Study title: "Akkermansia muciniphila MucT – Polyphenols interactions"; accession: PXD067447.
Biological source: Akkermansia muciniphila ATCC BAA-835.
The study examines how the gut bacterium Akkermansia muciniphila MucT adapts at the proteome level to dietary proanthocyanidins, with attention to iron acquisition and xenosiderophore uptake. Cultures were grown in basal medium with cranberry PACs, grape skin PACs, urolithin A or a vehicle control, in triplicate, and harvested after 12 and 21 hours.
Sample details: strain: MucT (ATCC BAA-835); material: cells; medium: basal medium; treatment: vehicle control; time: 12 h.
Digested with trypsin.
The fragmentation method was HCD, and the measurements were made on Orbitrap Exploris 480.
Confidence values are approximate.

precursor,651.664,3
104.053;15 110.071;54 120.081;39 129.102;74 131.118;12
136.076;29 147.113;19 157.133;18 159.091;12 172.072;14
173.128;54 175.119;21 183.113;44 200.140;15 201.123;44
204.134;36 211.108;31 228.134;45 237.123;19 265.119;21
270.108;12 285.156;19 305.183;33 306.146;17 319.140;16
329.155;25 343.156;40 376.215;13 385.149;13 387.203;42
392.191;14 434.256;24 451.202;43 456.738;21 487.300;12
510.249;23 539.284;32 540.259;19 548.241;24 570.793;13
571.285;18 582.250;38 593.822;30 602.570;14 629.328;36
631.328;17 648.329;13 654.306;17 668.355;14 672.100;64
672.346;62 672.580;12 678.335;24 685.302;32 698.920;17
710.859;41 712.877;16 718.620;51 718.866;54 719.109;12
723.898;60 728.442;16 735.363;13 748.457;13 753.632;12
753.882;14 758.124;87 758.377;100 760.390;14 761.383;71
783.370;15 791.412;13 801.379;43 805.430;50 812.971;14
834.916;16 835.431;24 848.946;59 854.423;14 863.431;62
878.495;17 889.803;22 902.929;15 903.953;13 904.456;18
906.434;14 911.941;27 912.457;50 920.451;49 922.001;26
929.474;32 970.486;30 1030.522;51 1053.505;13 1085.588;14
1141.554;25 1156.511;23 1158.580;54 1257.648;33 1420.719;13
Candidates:
1) INGFTYVQTKFDYATGK (99%)
Modified residues: none | Explained intensity: 37% | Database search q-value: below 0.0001 | From protein: GGGtGRT protein (Amuc_1903, B2UNK1) | Taxon: Akkermansia muciniphila | Observed mass: 1951.970 Da | Residues whose order the peaks leave open: Y13-A14
Peak assignments: 120.081 is imm F, 129.102 is y1-H2O, 136.076 is imm Y, 147.113 is y1, 200.140 is a2, 204.134 is y2, 211.108 is b2-NH3, 228.134 is b2, 285.156 is b3, 305.183 is y3, 306.146 is internal GFT, 319.140 is internal NGF, 392.191 is y7-H2O 2+, 539.284 is y5, 570.793 is y10-H2O 2+, 571.285 is y10-NH3 2+, 629.328 is y11 2+, 654.306 is y6, 710.859 is y12 2+, 761.383 is y13 2+, 783.370 is y7-H2O, 801.379 is y7, 834.916 is y14 2+, 854.423 is y15-H2O 2+, 863.431 is y15 2+, 906.434 is b8-NH3, 911.941 is y16-NH3 2+, 920.451 is y16 2+, 929.474 is y8, 1030.522 is y9, 1141.554 is y10-NH3, 1158.580 is y10, 1257.648 is y11, 1420.719 is y12